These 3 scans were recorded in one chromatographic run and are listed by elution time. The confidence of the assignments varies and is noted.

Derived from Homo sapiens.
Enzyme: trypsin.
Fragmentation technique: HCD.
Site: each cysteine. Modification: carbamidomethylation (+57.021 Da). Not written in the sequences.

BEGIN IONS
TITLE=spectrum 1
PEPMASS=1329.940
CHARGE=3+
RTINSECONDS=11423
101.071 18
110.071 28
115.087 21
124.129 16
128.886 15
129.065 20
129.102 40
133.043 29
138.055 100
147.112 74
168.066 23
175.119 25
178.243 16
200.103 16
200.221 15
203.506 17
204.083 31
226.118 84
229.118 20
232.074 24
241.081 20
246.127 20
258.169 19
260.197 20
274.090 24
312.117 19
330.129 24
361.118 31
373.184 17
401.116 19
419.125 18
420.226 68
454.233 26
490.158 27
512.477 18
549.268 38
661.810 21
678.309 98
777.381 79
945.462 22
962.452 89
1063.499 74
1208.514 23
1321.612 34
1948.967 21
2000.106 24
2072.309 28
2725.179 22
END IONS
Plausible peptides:
1) LDPQLQLHCSDEISSLCAEEAAAQEQTGQVEECLK as its M+1 isotope [80%]
2) other [20%]
Assignments: 678.309 (y5), 962.452 (y8), 777.381 (y6), 1063.499 (y9), 147.112 (y1), 420.226 (y3), 129.102 (y1-H2O), 549.268 (y4), 361.118 (CAE internal), 133.043 (imm C(cam)), 110.071 (imm H), 490.158 (CAEE internal), 454.233 (b4), 330.129 (AEE internal), 260.197 (y2), 229.118 (b2), 312.117 (AEE-H2O internal), 419.125 (EEC internal), 101.071 (imm Q)

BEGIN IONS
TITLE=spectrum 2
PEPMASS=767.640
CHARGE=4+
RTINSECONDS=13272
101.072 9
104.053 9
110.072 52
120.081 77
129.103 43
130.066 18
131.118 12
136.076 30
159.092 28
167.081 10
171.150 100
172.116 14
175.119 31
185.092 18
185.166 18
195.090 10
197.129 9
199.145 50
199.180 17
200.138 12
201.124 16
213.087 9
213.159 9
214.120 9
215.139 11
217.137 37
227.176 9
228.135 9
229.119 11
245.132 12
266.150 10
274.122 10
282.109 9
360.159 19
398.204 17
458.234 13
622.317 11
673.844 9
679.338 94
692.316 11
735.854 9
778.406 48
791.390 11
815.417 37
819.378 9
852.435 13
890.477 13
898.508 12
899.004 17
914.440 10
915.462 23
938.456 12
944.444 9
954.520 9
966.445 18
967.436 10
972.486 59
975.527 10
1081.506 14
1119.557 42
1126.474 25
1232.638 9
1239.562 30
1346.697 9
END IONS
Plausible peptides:
1) VVLCFDRVFWDPSVNLFGHVGSTTASR as its M+1 isotope [90%]
Monoisotopic mass: 3065.5182 Da
Assignments: 171.150 (a2), 679.338 (y7), 120.081 (imm F), 972.486 (y10), 110.072 (imm H), 199.145 (b2), 778.406 (y8), 1119.557 (y11), 815.417 (y16++), 175.119 (y1), 159.092 (imm W), 915.462 (y9), 185.166 (VL-CO internal), 185.092 (PS internal), 398.204 (PSVN internal), 458.234 (y9++), 200.138 (NL-CO internal), 622.317 (y6), 167.081 (PS-H2O internal), 274.122 (LC internal), 195.090 (GH internal), 214.120 (VN internal), 228.135 (NL internal), 1232.638 (y12), 673.844 (y13++), 213.159 (VL internal), 213.087 (DP internal)

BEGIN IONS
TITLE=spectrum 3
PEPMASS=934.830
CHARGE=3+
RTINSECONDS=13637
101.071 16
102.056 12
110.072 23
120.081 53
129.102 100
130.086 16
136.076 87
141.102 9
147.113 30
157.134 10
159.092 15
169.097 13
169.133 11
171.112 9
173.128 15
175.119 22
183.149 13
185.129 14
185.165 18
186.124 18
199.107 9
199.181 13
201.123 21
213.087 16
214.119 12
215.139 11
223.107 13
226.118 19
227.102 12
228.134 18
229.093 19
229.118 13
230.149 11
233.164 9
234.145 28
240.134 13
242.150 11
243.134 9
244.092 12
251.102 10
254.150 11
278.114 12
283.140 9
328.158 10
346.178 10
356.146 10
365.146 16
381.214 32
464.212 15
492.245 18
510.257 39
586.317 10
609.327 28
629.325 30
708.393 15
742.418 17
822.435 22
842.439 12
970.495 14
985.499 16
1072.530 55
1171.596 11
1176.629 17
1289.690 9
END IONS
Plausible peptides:
1) TKDAGLGVYSLALLNNVSYNVVEFSK as its M+1 isotope [85%]
2) other [15%]
Monoisotopic mass: 2800.4647 Da
Assignments: 129.102 (y1-H2O), 136.076 (imm Y), 1072.530 (y9), 120.081 (imm F), 510.257 (y4), 381.214 (y3), 147.113 (y1), 234.145 (y2), 609.327 (y5), 822.435 (y7), 201.123 (SL internal), 229.093 (NN internal), 228.134 (LN internal), 492.245 (y4-H2O), 186.124 (NV-CO internal), 1176.629 (b12), 742.418 (b8), 130.086 (y1-NH3), 365.146 (SYN internal), 985.499 (y8), 173.128 (SL-CO internal), 464.212 (NVSY internal), 708.393 (y6), 185.129 (LA internal), 223.107 (YS-CO internal), 229.118 (VE internal), 278.114 (YN internal), 244.092 (DAG internal), 214.119 (NV internal), 102.056 (imm E), 230.149 (b2), 1171.596 (y10), 242.150 (AGL internal), 157.134 (LA-CO internal), 251.102 (YS internal), 586.317 (b6), 171.112 (GL internal)